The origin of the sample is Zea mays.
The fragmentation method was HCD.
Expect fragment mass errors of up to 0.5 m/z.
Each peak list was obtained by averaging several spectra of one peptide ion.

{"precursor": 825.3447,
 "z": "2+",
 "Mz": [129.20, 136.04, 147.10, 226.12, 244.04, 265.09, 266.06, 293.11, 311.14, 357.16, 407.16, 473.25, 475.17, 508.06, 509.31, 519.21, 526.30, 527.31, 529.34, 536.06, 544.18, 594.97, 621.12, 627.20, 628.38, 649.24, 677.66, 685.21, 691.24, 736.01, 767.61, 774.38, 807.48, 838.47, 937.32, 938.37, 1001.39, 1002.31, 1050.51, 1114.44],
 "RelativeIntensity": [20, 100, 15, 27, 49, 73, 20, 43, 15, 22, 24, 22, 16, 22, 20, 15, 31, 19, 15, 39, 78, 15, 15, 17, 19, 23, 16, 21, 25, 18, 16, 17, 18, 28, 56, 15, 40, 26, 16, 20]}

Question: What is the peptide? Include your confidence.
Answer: YENEIYM(ox)M(ox)PEGNK [0.99]

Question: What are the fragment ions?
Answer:
* 147.10 = y1
* 544.18 = y5
* 691.24 = y6
* 1001.39 = y8
* 1114.44 = y9
* 293.11 = b2
* 407.16 = b3
* 536.06 = b4
* 649.24 = b5
* 519.21 = b4-NH3
* 265.09 = a2
* 1002.31 = y8 M+1

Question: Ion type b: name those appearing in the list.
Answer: b2, b3, b4 and b5.

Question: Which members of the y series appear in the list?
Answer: y1, y5, y6, y8 and y9.

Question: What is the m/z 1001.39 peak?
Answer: mz=1001.39; ion=y8; description=the last 8 residues (YMMPEGNK), charge 1+